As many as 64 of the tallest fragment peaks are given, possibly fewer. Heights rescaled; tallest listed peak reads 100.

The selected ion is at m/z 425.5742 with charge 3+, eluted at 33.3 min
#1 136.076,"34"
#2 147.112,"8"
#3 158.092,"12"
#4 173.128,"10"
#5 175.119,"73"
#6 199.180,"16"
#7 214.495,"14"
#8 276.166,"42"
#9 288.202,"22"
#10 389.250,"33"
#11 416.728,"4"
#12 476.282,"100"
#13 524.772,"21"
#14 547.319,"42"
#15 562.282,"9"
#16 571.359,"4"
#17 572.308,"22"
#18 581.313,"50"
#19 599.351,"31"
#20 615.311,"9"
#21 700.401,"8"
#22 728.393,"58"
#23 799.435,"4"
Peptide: LLRSEEASLTR
Match confidence: 0.99
Modified residues: none; Molecular formula: C53H95N17O19; Calculated monoisotopic mass: 1273.6990 Da; Precursor mass error: +1.4 ppm
Peak annotations:
y4	476.282
y1	175.119
b6	728.393
y10++	581.313
y5	547.319
y2	276.166
y3	389.250
b5	599.351
y10-H2O++	572.308
y9++	524.772
a2	199.180
y1-NH3	158.092
a6	700.401
b7	799.435
a5	571.359

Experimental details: Conditions of this sample: organism: Homo sapiens (ancient); material: dental calculus; extract: demineralized, SP3 protein extraction. Proteins were proteolysed with trypsin. Tandem mass spectra were obtained on Q Exactive.